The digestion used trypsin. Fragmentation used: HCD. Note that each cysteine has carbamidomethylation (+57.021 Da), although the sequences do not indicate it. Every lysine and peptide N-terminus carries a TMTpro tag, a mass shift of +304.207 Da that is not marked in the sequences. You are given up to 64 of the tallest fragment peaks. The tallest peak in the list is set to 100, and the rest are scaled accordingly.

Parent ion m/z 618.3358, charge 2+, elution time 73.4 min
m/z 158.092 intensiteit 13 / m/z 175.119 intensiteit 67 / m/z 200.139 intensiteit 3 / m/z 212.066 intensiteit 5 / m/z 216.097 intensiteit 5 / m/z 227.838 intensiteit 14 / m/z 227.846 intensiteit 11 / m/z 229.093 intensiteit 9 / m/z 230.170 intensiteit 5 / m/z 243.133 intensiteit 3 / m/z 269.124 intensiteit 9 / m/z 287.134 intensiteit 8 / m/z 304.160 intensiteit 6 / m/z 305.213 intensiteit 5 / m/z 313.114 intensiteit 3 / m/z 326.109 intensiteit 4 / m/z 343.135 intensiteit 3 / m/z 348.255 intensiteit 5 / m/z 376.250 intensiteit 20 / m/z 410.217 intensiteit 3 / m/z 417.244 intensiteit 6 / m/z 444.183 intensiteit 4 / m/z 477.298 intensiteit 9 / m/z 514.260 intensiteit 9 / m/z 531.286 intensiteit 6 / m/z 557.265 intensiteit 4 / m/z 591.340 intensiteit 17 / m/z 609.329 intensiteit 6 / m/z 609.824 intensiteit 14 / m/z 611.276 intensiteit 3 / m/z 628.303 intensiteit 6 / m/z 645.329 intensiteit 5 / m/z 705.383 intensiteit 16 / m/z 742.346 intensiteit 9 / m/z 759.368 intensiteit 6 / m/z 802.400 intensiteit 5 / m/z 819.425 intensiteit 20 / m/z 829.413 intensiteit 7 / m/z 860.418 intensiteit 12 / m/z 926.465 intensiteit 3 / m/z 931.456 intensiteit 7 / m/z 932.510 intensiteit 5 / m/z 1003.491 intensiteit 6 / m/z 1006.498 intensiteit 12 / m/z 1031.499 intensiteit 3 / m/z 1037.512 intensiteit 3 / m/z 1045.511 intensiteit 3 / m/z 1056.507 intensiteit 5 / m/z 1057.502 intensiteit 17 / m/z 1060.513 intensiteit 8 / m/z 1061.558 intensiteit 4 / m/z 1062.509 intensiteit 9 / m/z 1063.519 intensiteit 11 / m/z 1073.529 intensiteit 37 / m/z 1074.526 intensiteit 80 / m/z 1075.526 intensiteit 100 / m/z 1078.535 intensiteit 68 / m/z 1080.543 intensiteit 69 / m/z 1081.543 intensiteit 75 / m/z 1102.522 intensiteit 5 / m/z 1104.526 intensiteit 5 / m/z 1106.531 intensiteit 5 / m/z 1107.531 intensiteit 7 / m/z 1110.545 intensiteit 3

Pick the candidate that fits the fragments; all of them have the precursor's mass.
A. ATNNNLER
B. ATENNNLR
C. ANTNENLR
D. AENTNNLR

Answer: A

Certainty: confident
Fragment ions: 158.092 (y1-NH3) | 175.119 (y1) | 287.134 (y2-NH3) | 304.160 (y2) | 305.213 (whole tag) | 343.135 (internal NNN) | 348.255 (a1) | 376.250 (b1) | 417.244 (y3) | 444.183 (internal TNNN) | 477.298 (b2) | 514.260 (y4-NH3) | 531.286 (y4) | 591.340 (b3) | 609.329 (prec-H2O^2) | 609.824 (prec-NH3^2) | 628.303 (y5-NH3) | 645.329 (y5) | 705.383 (b4) | 742.346 (y6-NH3) | 759.368 (y6) | 802.400 (b5-NH3) | 819.425 (b5) | 860.418 (y7) | 932.510 (b6) | 1061.558 (b7)